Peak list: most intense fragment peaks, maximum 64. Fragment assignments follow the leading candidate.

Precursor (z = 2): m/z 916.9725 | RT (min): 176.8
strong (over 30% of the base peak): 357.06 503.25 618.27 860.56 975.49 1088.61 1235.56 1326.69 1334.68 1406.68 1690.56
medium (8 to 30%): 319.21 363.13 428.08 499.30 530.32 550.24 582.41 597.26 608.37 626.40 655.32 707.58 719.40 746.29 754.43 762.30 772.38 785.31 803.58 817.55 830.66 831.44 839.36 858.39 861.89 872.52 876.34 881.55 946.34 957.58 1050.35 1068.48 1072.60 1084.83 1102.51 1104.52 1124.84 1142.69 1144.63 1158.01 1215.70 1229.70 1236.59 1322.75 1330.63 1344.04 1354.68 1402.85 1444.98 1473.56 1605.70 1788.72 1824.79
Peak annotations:
319.21,y_3
499.30,b_5
503.25,y_5
618.27,y_6
858.39,b_8
860.56,y_8
881.55,y_16²⁺
975.49,y_9
1088.61,y_10
1102.51,b_10
1215.70,b_11
1235.56,y_11
1236.59,y_11 13C
1330.63,b_12
1334.68,y_12
1690.56,y_15
Best hit: AAPC[Carbamidomethyl]VVFIDEIDAIGSR - 0.99
Error: +9.1 ppm | Share of listed intensity explained: 42% | Cleavages seen: 11 of 16 | Observed mass: 1831.930 Da

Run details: Sample from Leishmania donovani. Mid-log promastigotes lysed in SDS/urea buffer; S-Trap trypsin digestion or short-run SDS-PAGE in-gel digestion with trypsin or chymotrypsin; C18 desalting; nanoLC (180 min gradient, C18) on LTQ-Orbitrap Velos Pro, top-20 DDA with dynamic exclusion. Recorded for this sample: strain: HU3; material: promastigote cells; time: mid-logarithmic growth phase; medium: RPMI with 10% fetal bovine serum and hemin. Digestion protease: trypsin. Instrument for these spectra: LTQ Orbitrap Velos. Fragment tolerance: 0.5 m/z.